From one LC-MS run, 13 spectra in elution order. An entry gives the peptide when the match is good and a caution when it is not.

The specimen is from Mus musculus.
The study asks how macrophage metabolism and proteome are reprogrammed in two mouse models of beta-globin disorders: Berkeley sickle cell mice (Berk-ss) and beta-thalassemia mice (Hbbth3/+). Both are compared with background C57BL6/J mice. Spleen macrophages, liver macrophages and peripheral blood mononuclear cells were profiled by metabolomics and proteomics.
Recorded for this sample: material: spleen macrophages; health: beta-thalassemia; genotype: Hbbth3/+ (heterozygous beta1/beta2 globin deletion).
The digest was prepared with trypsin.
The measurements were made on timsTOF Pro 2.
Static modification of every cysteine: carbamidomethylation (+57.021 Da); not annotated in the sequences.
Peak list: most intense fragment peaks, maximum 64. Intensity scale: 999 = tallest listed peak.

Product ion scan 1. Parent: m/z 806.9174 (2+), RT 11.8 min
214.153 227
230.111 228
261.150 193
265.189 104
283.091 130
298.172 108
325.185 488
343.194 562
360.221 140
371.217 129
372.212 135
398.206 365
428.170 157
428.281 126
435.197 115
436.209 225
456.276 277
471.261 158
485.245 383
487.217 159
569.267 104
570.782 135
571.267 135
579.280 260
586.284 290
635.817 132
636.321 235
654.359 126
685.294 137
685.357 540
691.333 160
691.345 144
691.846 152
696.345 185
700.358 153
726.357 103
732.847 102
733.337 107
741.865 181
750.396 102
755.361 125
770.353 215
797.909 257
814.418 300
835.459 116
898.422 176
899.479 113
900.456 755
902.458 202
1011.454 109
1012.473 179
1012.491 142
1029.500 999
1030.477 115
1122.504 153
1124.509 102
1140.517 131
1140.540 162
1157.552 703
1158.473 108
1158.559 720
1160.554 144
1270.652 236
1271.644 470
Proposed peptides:
1. LTQIQESQVTSHNK, 99%
Matched intensity: 57%
Protein: RNA polymerase-associated protein RTF1 homolog (Rtf1, A2AQ19)
Neutral mass: 1611.820 Da
Residues whose order the peaks leave open: L1-Q3, S7-Q8, S11-K14
Matched peaks: 230.111 = internal-TQ, 325.185 = b3-H2O, 343.194 = b3, 398.206 = y7-H2O^2+, 456.276 = b4, 485.245 = y4, 569.267 = y5-NH3, 579.280 = y10^2+, 586.284 = y5, 635.817 = y11^2+, 685.357 = y6, 691.345 = y12-NH3^2+, 691.846 = y12-NH3^2+ isotope, 696.345 = b6-NH3, 741.865 = y13-NH3^2+, 797.909 = prec-H2O^2+, 900.456 = y8, 1012.473 = y9-NH3, 1029.500 = y9, 1140.517 = y10-NH3, 1157.552 = y10, 1158.559 = y10 isotope, 1270.652 = y11

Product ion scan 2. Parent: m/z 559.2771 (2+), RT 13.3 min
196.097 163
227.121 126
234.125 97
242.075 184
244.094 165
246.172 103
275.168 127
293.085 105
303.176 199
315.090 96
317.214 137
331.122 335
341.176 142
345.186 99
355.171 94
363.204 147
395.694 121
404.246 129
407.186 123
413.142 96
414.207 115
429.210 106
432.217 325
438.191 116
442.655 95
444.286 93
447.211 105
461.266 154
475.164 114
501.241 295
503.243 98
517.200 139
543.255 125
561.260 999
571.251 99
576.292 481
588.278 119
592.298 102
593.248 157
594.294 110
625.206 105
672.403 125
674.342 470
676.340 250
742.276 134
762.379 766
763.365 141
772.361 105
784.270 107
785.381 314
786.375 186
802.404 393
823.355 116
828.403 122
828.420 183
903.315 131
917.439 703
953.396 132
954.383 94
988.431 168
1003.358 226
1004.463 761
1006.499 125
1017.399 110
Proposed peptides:
1. LSDQLEEQR, 99%
Matched intensity: 37%
Protein: Nesprin-1 (Syne1, Q6ZWR6)
Neutral mass: 1116.540 Da
Residues whose order the peaks leave open: Q8-R9
Matched peaks: 303.176 = y2, 331.122 = internal-SDQ, 414.207 = y3-H2O, 432.217 = y3, 543.255 = y4-H2O, 561.260 = y4, 674.342 = y5, 785.381 = y6-NH3, 802.404 = y6, 917.439 = y7, 1004.463 = y8

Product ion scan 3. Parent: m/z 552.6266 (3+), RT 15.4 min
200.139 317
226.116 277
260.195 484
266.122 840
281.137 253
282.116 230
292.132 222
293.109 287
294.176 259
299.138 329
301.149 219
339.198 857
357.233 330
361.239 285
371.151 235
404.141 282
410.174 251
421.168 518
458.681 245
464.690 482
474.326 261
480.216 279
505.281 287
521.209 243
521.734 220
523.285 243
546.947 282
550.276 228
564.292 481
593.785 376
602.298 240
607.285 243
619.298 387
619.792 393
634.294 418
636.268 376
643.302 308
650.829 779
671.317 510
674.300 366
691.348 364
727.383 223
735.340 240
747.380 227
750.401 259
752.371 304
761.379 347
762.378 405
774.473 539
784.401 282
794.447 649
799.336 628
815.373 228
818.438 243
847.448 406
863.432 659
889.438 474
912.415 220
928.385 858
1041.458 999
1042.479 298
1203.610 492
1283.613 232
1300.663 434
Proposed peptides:
1. KNIPEGSHQYELLK, 90%
Matched intensity: 24%
Neutral mass: 1654.858 Da
Residues whose order the peaks leave open: K1-I3, E5-H8, Q9-E11, L13-K14
Matched peaks: 226.116 = b2-NH3, 260.195 = y2, 339.198 = b3-NH3, 410.174 = internal-GSHQ, 546.947 = prec-NH3^3+, 593.785 = y10-NH3^2+, 602.298 = y10^2+, 636.268 = internal-PEGSHQ, 650.829 = y11^2+, 863.432 = b8, 1203.610 = y10, 1283.613 = b11, 1300.663 = y11

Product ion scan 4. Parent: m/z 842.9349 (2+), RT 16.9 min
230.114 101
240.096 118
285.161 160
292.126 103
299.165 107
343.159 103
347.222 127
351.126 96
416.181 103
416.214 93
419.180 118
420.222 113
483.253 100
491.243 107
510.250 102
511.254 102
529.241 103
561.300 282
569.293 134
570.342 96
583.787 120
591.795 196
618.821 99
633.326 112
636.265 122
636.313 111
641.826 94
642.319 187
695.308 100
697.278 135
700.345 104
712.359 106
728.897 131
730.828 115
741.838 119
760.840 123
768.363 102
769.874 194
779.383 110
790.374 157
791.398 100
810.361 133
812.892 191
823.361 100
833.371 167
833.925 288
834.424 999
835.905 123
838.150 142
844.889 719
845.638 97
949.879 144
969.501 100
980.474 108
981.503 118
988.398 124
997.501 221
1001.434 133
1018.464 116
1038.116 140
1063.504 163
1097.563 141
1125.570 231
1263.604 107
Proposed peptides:
1. QRDELGQGLQGVEQK, 90%
Matched intensity: 30%
Protein: Cytoskeleton-associated protein 4 (Ckap4, Q8BMK4)
Neutral mass: 1683.855 Da
Residues whose order the peaks leave open: Q1-E4, G6-L9, V12-Q14
Matched peaks: 529.241 = b4, 591.795 = b11^2+, 642.319 = b5, 769.874 = b14^2+, 810.361 = b7-NH3, 833.925 = prec-H2O^2+, 834.424 = prec-NH3^2+, 969.501 = y9-NH3, 980.474 = b9-NH3, 997.501 = b9, 1097.563 = a10, 1125.570 = b10

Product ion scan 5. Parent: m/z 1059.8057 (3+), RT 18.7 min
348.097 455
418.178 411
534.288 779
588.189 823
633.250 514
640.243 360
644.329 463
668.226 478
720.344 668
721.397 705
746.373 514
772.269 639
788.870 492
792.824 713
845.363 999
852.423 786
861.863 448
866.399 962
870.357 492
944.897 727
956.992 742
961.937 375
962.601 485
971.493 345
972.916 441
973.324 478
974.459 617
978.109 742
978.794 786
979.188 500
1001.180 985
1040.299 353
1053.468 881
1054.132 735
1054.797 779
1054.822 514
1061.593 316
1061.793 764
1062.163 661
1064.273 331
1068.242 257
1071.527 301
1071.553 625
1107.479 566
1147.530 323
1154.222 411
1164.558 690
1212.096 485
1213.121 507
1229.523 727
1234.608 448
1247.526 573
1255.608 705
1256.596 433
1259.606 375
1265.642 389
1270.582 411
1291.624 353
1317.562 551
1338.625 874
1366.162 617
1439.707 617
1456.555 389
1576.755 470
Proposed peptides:
1. SCEAGYSPSYKEDKHFGYTSYSVSNSVK, 90%
Matched intensity: 24%
Protein: Cathepsin B (Ctsb, P10605)
Neutral mass: 3176.395 Da
Residues whose order the peaks leave open: S1-Y6, P8-K11, E12-D13, K14-H15, T19-Y21, S22-V23, S24-K28
Matched peaks: 534.288 = y5, 640.243 = a6, 668.226 = b6, 792.824 = b14-H2O^2+, 852.423 = y15^2+, 861.863 = b15-NH3^2+, 870.357 = b15^2+, 974.459 = y17^2+, 1054.132 = prec-NH3^3+, 1071.527 = y10, 1212.096 = y21^2+, 1229.523 = b21^2+, 1234.608 = y11, 1255.608 = y22^2+, 1291.624 = y12, 1456.555 = b13-H2O

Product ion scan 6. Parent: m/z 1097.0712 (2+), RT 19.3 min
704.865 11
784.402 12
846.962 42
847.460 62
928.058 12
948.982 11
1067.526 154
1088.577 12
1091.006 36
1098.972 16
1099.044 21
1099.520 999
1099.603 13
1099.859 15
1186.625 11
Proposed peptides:
1. LGQSDPAPLQHQVDIYQKR, 60%
Neutral mass: 2192.128 Da
Matched peaks: 846.962 = y14^2+, 847.460 = y14^2+ isotope, 1088.577 = prec-NH3^2+, 1186.625 = y9

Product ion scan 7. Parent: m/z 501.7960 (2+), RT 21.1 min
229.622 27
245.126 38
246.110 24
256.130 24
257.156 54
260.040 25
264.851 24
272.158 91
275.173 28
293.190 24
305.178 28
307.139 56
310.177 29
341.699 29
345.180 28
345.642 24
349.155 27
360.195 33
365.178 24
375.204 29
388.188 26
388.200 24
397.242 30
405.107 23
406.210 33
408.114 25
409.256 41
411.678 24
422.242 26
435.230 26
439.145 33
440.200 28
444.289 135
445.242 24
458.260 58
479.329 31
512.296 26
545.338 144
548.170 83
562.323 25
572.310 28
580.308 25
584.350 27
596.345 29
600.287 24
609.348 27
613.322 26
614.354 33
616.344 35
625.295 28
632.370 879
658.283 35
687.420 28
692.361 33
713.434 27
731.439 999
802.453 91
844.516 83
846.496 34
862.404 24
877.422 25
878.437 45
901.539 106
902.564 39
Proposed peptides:
1. TGIVSTGLVR, 99%
Matched intensity: 61%
Neutral mass: 1001.577 Da
Residues whose order the peaks leave open: G7-R10
Matched peaks: 257.156 = y2-NH3, 272.158 = b3, 444.289 = y4, 458.260 = b5, 545.338 = y5, 614.354 = y6-H2O, 632.370 = y6, 713.434 = y7-H2O, 731.439 = y7, 844.516 = y8, 901.539 = y9

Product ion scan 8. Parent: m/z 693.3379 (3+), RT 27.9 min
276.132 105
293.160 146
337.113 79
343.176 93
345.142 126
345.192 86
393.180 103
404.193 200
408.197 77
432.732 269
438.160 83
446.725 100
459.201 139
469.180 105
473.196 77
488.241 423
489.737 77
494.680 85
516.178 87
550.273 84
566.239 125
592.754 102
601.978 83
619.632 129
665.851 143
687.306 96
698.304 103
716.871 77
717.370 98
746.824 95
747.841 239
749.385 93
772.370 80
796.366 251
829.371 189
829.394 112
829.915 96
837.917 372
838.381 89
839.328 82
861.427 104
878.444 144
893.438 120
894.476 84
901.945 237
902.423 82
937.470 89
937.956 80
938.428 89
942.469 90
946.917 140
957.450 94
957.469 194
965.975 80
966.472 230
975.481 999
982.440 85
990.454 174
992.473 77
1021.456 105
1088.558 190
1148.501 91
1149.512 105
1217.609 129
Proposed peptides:
1. FGAQQDTIEIPEKDLMDK, 99%
Matched intensity: 45%
Protein: DNA replication licensing factor MCM2 (Mcm2, P97310)
Neutral mass: 2076.992 Da
Residues whose order the peaks leave open: Q5-T7, P11-E12, K13-L15, M16-K18
Matched peaks: 276.132 = b3, 345.142 = internal-QDT, 393.180 = y3, 404.193 = b4, 473.196 = internal-QQDT, 488.241 = y8^2+, 665.851 = y11^2+, 749.385 = y6, 829.394 = y14-NH3^2+, 837.917 = y14^2+, 893.438 = y15-NH3^2+, 901.945 = y15^2+, 937.470 = y16^2+, 957.450 = b17-H2O^2+, 957.469 = y8-H2O, 965.975 = y17^2+, 975.481 = y8, 990.454 = b9, 1088.558 = y9, 1217.609 = y10

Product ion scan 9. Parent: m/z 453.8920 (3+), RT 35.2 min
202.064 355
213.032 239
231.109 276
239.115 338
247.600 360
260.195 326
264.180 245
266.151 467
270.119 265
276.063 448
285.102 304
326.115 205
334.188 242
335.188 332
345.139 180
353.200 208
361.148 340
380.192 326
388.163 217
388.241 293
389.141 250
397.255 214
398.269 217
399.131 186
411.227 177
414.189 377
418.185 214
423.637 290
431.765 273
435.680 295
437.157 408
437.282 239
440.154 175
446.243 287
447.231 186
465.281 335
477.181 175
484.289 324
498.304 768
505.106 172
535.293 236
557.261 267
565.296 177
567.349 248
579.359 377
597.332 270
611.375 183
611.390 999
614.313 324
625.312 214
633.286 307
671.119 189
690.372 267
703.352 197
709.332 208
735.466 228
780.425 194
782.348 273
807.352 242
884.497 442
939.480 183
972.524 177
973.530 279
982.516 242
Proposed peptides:
1. DCLSCLLTHLK, 99%
Matched intensity: 23%
Protein: DENN domain-containing protein 3 (Dennd3, A2RT67)
Neutral mass: 1358.654 Da
Residues whose order the peaks leave open: D1-C2, L3-S4, C5-L6, L10-K11
Matched peaks: 260.195 = y2, 276.063 = b2, 361.148 = a3, 397.255 = y3, 465.281 = internal-LLTH, 498.304 = y4, 611.390 = y5, 614.313 = y10-NH3^2+, 884.497 = y7

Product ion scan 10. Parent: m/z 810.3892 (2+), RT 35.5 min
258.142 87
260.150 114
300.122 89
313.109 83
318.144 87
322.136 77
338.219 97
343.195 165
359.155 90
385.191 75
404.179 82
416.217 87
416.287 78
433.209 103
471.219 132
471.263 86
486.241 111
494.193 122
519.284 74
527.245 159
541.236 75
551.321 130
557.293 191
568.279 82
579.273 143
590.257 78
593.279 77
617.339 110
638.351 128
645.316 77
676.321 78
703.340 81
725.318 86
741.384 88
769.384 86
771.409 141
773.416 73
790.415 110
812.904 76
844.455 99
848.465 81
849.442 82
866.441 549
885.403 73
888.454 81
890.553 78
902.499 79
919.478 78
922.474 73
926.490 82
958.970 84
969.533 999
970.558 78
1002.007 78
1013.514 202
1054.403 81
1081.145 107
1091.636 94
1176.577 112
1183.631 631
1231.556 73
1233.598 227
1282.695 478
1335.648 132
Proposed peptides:
1. GDITGYFPSMYLQK, 90%
Matched intensity: 16%
Protein: Neutrophil cytosol factor 1 (Ncf1, Q09014)
Neutral mass: 1618.764 Da
Residues whose order the peaks leave open: G1-T4, S9-M10, Y11-K14
Matched peaks: 258.142 = a3, 551.321 = y4, 769.384 = y6, 866.441 = y7, 1013.514 = y8, 1176.577 = y9, 1233.598 = y10

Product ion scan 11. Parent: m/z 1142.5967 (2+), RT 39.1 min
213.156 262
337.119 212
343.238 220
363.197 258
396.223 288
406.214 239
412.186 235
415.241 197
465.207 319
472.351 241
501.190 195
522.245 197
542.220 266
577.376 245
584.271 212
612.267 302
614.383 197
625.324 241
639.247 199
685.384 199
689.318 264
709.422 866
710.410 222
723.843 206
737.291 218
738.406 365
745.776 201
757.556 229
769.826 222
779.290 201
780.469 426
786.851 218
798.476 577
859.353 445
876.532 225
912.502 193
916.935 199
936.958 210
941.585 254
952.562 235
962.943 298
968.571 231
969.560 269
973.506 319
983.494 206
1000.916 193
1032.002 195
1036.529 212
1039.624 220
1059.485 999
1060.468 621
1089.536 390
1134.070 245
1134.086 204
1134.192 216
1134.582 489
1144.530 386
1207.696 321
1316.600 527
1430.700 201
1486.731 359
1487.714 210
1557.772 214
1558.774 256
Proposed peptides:
1. IVTVNSIAGIASVSLSSGYCASK, 90%
Matched intensity: 39%
Protein: Dehydrogenase/reductase SDR family member 7 (Dhrs7, Q9CXR1)
Neutral mass: 2283.179 Da
Residues whose order the peaks leave open: I1-V2, T3-I7, G9-I10, S12-V13, S14-L15, S16-Y19, C20-K23
Matched peaks: 213.156 = b2, 465.207 = y4, 709.422 = b7-H2O, 710.410 = b7-NH3, 780.469 = b8-H2O, 798.476 = b8, 859.353 = y8, 968.571 = b10, 1036.529 = y21^2+, 1039.624 = b11, 1059.485 = y10, 1134.086 = prec-NH3^2+, 1134.582 = prec-NH3^2+ isotope, 1207.696 = b13-H2O, 1316.600 = y13, 1486.731 = y15, 1557.772 = y16, 1558.774 = y16 isotope

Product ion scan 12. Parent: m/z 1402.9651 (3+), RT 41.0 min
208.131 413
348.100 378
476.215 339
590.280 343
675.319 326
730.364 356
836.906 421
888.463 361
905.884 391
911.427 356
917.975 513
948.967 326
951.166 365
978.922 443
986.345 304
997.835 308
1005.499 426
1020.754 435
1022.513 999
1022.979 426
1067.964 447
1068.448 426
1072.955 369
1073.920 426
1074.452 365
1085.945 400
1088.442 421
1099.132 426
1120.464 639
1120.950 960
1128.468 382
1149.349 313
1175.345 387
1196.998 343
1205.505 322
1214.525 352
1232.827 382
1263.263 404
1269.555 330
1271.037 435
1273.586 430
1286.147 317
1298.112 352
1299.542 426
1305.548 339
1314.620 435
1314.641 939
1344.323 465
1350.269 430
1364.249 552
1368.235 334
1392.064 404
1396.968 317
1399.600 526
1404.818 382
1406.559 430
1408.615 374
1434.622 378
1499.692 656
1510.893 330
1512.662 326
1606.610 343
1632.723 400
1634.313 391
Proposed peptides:
1. DYGPRPDADSESDNSDNNTIFVQGLGEGVSTDQVGEFFK, 60%
Neutral mass: 4205.873 Da
Matched peaks: 948.967 = y18^2+, 1022.513 = y19^2+, 1073.920 = b20-NH3^2+, 1074.452 = b10, 1196.998 = b22-NH3^2+, 1205.505 = b22^2+, 1269.555 = b23^2+, 1396.968 = prec-H2O^3+, 1499.692 = y14, 1606.610 = b15

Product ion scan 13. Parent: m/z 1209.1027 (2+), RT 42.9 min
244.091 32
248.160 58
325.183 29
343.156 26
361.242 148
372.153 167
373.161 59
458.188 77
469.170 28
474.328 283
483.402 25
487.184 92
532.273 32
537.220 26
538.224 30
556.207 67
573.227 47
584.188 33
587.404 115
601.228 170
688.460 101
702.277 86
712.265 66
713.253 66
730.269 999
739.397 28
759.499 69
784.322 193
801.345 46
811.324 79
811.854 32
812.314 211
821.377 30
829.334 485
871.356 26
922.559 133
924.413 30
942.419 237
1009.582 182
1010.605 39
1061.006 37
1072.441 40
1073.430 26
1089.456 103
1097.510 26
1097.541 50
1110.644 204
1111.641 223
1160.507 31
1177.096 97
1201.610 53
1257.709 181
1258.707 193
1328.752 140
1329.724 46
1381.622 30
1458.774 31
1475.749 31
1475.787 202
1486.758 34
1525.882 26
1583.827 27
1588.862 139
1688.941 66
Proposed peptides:
1. [Gln->pyro-Glu]-QLM[Oxidation]DNEVLM[Oxidation]AFTSYATIILTK, 99%
Matched intensity: 82%
Protein: Microsomal glutathione S-transferase 1 (Mgst1, Q91VS7)
Neutral mass: 2416.191 Da
Residues whose order the peaks leave open: Q1-M3, T20-K21
Matched peaks: 244.091 = internal-NE, 248.160 = y2, 361.242 = y3, 372.153 = b3, 458.188 = internal-DNEV, 469.170 = b4-H2O, 474.328 = y4, 487.184 = b4, 587.404 = y5, 601.228 = b5, 688.460 = y6, 702.277 = a6, 712.265 = b6-H2O, 713.253 = b6-NH3, 730.269 = b6, 759.499 = y7, 801.345 = a7, 811.324 = b7-H2O, 812.314 = b7-NH3, 829.334 = b7, 922.559 = y8, 924.413 = b8-H2O, 942.419 = b8, 1009.582 = y9, 1072.441 = b9-NH3, 1089.456 = b9, 1110.644 = y10, 1111.641 = y10 isotope, 1160.507 = b10, 1177.096 = prec-CH4SO^2+, 1257.709 = y11, 1258.707 = y11 isotope, 1328.752 = y12, 1458.774 = y13-NH3, 1475.787 = y13, 1588.862 = y14